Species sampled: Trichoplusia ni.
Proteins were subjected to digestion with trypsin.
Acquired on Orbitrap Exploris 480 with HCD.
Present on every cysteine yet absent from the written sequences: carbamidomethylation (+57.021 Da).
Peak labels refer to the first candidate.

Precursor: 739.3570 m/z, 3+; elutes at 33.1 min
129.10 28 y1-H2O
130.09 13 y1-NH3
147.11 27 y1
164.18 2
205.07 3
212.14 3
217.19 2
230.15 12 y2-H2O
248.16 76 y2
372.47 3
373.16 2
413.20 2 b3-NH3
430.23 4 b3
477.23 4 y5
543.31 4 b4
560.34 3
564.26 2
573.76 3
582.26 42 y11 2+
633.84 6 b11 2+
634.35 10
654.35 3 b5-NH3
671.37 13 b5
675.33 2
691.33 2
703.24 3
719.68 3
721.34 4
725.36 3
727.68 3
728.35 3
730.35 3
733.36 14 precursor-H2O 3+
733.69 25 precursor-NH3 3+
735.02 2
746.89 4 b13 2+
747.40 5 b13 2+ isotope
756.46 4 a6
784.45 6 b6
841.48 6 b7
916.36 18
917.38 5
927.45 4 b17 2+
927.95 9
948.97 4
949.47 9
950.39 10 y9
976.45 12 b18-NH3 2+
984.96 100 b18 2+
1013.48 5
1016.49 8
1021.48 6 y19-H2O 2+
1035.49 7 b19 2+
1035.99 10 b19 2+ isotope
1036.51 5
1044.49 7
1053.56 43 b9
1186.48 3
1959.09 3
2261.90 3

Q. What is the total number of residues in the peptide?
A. Peptide length = 20 residues.

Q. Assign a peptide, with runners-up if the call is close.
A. RICLQIGPDGRPECSGGDTK (high)

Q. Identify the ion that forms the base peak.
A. The m/z 984.96 peak is b18 2+, meaning the first 18 residues (RICLQIGPDGRPECSGGD), charge 2+.